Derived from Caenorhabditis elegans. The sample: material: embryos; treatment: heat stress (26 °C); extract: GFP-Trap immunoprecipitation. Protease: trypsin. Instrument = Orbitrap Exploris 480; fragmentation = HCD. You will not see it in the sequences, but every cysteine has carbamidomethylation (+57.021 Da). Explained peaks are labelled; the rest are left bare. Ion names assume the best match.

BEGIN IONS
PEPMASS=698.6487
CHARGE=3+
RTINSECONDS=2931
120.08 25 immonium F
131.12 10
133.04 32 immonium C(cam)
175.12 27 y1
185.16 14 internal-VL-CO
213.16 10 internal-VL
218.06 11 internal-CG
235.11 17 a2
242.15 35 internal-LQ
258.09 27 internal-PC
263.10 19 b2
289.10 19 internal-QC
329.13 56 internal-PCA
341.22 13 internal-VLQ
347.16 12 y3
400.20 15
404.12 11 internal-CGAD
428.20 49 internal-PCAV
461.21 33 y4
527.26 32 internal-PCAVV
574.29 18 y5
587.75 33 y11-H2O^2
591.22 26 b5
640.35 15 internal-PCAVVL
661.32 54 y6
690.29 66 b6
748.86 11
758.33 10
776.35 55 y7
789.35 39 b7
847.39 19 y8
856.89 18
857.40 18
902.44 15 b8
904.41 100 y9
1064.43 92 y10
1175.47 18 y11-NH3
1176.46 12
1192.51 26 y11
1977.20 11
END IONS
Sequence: FDPCAVVLQCGADSLNGDR (secure, 99%)
Elemental formula: C86H136N26O31S2
Calculated monoisotopic mass: 2092.9306 Da
Intensity explained: 91%
Observed mass: 2092.924 Da